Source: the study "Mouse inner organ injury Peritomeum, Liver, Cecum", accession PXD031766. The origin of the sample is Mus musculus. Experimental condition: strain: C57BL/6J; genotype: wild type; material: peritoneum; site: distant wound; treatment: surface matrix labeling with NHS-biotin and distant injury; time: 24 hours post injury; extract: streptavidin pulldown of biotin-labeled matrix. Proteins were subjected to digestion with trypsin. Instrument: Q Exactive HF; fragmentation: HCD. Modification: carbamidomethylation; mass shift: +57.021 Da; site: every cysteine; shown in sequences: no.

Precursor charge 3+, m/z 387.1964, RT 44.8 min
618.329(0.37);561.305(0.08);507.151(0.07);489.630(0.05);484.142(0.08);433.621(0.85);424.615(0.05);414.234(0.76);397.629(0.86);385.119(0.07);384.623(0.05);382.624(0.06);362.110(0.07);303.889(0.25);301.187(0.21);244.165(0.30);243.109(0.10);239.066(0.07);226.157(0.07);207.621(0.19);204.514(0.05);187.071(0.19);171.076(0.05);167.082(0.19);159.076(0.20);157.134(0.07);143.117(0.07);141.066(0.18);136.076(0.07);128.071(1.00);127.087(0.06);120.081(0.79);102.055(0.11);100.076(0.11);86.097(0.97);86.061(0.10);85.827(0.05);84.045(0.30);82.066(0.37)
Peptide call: GEAGNIGFP[Oxidation]GPK (probable, 90%)
Modifications: oxidation on P9
Formula: C51H78N14O17
Calculated monoisotopic mass: 1158.5669 Da
Precursor error: +0.4 ppm
Share of listed intensity explained: 49%
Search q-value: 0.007
Species: Mus musculus
Precursor neutral mass: 1158.567 Da
Identified fragments:
m/z 86.097: Imm-L/I
m/z 120.081: Imm-F
m/z 414.234: y4
m/z 618.329: y6
m/z 244.165: y2
m/z 84.045: Imm-E-H2O
m/z 301.187: y3
m/z 159.076: a2
m/z 187.071: b2
m/z 207.621: y4^2
m/z 102.055: Imm-E
m/z 243.109: AGN internal
m/z 561.305: y5
m/z 226.157: y2-H2O
m/z 171.076: P[Oxidation]G internal